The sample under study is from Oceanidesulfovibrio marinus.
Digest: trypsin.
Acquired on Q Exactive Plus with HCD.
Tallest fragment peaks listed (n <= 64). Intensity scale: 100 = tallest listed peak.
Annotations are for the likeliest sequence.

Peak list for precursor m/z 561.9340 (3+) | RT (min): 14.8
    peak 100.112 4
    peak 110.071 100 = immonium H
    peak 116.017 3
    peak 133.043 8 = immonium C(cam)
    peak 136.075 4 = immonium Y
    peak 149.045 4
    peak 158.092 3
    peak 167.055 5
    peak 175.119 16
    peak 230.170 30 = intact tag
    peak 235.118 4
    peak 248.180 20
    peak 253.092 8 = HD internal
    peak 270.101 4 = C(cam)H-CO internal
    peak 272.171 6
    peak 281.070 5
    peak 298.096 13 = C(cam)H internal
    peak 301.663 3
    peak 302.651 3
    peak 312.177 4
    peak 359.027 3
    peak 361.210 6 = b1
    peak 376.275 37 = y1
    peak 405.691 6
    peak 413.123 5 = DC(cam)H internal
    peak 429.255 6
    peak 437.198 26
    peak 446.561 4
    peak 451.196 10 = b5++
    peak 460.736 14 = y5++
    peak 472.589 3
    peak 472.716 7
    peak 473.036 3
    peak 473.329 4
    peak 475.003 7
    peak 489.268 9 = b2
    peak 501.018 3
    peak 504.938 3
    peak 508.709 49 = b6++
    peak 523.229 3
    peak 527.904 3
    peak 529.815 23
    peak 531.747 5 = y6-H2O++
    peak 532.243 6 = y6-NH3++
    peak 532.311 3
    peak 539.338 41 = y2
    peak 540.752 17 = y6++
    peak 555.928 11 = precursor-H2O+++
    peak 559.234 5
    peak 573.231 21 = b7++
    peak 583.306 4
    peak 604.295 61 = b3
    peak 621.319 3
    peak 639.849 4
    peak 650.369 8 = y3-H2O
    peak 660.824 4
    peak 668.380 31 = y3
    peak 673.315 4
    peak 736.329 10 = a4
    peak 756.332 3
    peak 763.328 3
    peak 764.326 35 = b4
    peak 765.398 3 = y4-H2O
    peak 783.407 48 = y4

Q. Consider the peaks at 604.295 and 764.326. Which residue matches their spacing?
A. gap=160.031; residue=cysteine (C) with carbamidomethylation; residue mass=160.031

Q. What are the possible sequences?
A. (tmt)-MQDC(cam)HDEYK(tmt) 99%

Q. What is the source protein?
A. GAK system XXXCH domain-containing protein (DQK91_12515, A0A6P1ZH89), residues 181 to 189.

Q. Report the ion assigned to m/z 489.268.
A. m/z 489.268 corresponds to b2, i.e. the first 2 residues (MQ), charge 1+.

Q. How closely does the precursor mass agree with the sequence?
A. Calc. m/z 561.9339, error +0.2 ppm.